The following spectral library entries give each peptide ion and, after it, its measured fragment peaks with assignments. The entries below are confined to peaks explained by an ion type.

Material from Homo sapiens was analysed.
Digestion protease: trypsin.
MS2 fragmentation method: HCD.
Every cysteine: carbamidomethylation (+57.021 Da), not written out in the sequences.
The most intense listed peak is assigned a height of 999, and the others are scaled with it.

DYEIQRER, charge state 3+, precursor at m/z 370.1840
112.087 19 immonium R-NH3
136.076 240 immonium Y
175.119 247 y1
230.634 18 y3 2+
251.103 487 a2
279.097 19 b2
286.149 29 y2-H2O
294.664 75 y4 2+
304.161 23 y2
351.207 429 y5 2+
406.720 215 y6-H2O 2+
415.727 999 y6 2+
443.234 20 y3-NH3
497.259 150 y7 2+
571.297 67 y4-NH3
ID confidence: almost certain

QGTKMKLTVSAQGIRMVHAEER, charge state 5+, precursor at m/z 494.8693
110.072 277 immonium H
173.129 408 TV-CO internal
175.120 163 y1
187.145 75 LT-CO internal
201.124 142 TV internal
215.139 40 LT internal
304.162 228 y2
321.154 69 y5 2+
385.223 40 b7-H2O 2+
385.719 132 b7-NH3 2+
433.205 164 y3
491.266 269 parent-H2O 5+
491.465 999 parent-NH3 5+
491.664 706 parent-NH3 5+ isotope
491.864 390 parent-NH3 5+ 2nd isotope
492.065 336 parent-NH3 5+ 3rd isotope
504.242 354 y4
528.281 114 y14 3+
528.611 133 y14 3+ isotope
529.246 101 b5-NH3
570.802 71 y9 2+
599.313 244 y10 2+
641.302 89 y5
657.347 122 b6-NH3
663.341 294 y11 2+
698.859 165 y12 2+
699.364 189 y12 2+ isotope
740.375 41 y6
742.376 959 y13 2+
791.915 157 y14 2+
857.464 41 b16-NH3 2+
ID confidence: almost certain